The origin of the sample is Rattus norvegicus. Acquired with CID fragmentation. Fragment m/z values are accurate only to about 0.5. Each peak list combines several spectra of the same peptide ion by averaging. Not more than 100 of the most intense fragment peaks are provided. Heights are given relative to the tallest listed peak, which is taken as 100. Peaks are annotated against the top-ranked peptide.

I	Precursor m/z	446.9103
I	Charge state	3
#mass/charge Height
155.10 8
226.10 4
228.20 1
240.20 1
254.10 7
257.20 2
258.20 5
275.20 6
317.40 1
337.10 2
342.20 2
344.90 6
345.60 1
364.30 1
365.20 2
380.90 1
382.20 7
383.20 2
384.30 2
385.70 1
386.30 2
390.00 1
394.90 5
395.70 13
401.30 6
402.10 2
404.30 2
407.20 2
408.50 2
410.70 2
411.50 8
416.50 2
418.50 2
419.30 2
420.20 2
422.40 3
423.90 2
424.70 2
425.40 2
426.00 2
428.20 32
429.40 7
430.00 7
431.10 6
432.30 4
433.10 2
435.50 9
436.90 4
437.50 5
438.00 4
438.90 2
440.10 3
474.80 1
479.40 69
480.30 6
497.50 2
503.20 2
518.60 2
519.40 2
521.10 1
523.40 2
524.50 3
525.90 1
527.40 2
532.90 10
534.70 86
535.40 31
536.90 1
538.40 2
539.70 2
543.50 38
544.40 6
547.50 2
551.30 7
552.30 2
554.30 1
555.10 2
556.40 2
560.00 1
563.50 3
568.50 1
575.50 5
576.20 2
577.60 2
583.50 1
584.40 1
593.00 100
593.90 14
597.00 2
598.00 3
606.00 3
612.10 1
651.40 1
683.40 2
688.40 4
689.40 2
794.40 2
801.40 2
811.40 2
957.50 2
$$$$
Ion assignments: b2 (155.10), a3 (226.10), b3 (254.10), y2-H2O (257.20), y2-NH3 (258.20), y2 (275.20), b4 (382.20), b4 iso1 (383.20), y10^3 (395.70), y6^2 (401.30), y11^3 (428.20), y8^2 (479.40), b10^2 (532.90), y9^2 (543.50), y4 (551.30), y4 iso1 (552.30), y10^2 (593.00), b11^2 (597.00), y5 (688.40), y5 iso1 (689.40)
Top hit: GPVQGVIHFEQK
Posterior probability: 99%
Mods: none | Matched intensity: 50% | Backbone bonds with an ion: 9 of 11 | Species: Rattus norvegicus | Residues whose order the peaks leave open: G5-V6, F9-E10